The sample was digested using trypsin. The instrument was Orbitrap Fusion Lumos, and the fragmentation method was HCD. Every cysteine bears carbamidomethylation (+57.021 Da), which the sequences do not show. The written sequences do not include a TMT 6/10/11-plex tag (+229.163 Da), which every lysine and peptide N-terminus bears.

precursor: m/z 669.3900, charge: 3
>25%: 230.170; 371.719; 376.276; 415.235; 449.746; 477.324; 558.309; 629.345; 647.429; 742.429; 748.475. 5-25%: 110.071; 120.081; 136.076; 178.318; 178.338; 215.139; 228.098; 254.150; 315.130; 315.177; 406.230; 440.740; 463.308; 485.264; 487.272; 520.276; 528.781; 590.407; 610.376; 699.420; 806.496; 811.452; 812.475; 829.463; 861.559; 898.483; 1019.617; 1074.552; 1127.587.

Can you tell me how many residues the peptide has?
17 residues long.

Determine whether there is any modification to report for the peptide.
None.

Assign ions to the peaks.
629.345 is b5; 647.429 is y4; 477.324 is y2; 748.475 is y5; 376.276 is y1; 742.429 is b6; 230.170 is cleaved tag; 558.309 is b4; 590.407 is y3; 829.463 is b7; 861.559 is y6; 811.452 is b7-H2O; 898.483 is b8-H2O; 1074.552 is b10; 1127.587 is b11-H2O; 487.272 is b3; 215.139 is int LT

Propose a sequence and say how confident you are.
DAAAALSSASALTGLTK
Estimated confidence: confident

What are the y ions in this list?
y1, y2, y3, y4, y5 and y6.